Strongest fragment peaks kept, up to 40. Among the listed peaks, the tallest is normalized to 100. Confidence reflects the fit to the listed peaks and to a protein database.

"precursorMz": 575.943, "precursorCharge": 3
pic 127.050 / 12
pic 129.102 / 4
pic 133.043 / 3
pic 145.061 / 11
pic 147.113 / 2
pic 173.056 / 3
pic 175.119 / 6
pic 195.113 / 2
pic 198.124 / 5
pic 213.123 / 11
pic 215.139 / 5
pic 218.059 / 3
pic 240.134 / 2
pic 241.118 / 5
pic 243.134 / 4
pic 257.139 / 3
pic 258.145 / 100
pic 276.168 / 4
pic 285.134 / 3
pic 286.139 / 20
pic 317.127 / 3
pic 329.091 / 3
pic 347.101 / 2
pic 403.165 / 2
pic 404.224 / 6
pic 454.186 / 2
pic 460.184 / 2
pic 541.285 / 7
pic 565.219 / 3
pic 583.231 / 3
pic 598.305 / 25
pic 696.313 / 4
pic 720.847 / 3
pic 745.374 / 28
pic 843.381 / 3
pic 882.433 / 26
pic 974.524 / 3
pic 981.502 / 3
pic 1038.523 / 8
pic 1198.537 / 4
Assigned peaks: 175.119 [y1], 276.168 [y2], 404.224 [y3], 541.285 [y4], 598.305 [y5], 745.374 [y6], 882.433 [y7], 981.502 [y8], 1038.523 [y9], 720.847 [y12^2], 173.056 [b1], 286.139 [b2], 145.061 [a1], 258.145 [a2], 215.139 [LE-28 internal], 218.059 [C[+57.0215]G internal], 243.134 [LE internal], 257.139 [HF-28 internal], 285.134 [HF internal], 317.127 [C[+57.0215]GV internal], 329.091 [EC[+57.0215]G-18 internal], 347.101 [EC[+57.0215]G internal], 403.165 [LEC[+57.0215] internal], 454.186 [C[+57.0215]GVH internal], 460.184 [LEC[+57.0215]G internal], 133.043 [imm. C(cam)]
ID: [+57.0215]-DLLEC[+57.0215]GVHFGHQTR
Match probability: 80%
Other possibilities: D[+57.0215]LLEC[+57.0215]GVHFGHQTR (confidence 10%)
Same sequence; the site is what is uncertain.
Protein: Small ribosomal subunit protein uS2 (rpsB, P56009); Protein positions: 6-19; Taxon: Helicobacter pylori; Neutral mass: 1724.807 Da

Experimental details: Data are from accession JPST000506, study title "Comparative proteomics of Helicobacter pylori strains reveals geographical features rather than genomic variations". Conditions of this sample: organism: Helicobacter pylori. For digestion, trypsin was used.